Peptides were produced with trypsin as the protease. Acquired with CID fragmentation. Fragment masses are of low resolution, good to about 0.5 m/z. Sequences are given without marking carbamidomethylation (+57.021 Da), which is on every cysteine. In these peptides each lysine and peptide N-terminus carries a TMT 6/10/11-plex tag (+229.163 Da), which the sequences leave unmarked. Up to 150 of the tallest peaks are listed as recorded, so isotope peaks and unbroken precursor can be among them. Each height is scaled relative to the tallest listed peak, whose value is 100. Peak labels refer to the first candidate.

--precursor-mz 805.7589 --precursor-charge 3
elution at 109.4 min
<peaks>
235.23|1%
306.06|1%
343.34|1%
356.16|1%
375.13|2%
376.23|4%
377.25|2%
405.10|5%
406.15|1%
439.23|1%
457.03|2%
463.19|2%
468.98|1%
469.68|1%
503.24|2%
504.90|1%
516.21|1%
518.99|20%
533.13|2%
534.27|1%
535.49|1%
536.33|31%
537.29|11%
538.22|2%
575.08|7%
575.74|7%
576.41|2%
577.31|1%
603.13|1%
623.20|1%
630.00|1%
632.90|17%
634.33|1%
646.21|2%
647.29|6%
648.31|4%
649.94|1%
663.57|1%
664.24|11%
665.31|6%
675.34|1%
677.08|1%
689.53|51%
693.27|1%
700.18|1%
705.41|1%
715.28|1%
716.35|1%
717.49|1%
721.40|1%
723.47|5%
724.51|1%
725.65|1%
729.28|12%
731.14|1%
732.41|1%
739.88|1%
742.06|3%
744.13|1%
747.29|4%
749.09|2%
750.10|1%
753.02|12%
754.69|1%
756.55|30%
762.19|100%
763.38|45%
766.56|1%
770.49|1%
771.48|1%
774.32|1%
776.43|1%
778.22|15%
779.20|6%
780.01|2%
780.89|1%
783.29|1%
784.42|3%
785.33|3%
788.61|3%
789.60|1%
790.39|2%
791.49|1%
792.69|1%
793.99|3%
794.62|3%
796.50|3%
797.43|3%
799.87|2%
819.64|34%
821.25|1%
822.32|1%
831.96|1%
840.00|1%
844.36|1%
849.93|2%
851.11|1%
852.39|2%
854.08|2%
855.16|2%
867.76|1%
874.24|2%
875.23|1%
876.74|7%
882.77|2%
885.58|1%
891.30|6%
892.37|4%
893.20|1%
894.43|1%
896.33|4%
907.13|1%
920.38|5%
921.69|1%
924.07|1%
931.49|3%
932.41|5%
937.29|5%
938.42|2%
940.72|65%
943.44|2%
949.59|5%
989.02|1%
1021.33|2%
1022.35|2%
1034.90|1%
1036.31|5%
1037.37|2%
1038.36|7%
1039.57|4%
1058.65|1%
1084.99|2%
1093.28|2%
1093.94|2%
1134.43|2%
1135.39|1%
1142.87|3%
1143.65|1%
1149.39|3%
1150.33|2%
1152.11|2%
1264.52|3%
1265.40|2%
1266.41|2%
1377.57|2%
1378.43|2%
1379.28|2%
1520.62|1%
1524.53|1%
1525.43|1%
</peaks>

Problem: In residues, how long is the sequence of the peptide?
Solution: The peptide has 19 residues.

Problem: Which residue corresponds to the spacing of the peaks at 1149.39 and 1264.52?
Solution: The two peaks differ by 115.13; this matches aspartate (D), residue mass 115.03.

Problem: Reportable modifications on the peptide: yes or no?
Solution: No, none to report.

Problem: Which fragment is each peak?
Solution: 536.33 -> y5+, 664.24 -> y6+ +Q, 778.22 -> y7+ +N, 891.30 -> y8+ +L, 1038.36 -> y9+ +F, 576.41 -> y10++ +L, 937.29 -> b6+, 1036.31 -> b7+ +V, 1149.39 -> b8+ +L, 1264.52 -> b9+ +D, 632.90 -> b9++, 1377.57 -> b10+ +L, 689.53 -> b10++, 819.64 -> b12++ +FL, 940.72 -> b14++ +NQ, 931.49 -> b14-H2O++, 537.29 -> y5+ isotope, 779.20 -> y7+ isotope, 892.37 -> y8+ isotope, 938.42 -> b6+ isotope, 1037.37 -> b7+ isotope, 1150.33 -> b8+ isotope, 1265.40 -> b9+ isotope, 1378.43 -> b10+ isotope

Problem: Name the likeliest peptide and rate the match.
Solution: ISSCMEVLDLFLNQPHAVL
Conf.: near certain, 99%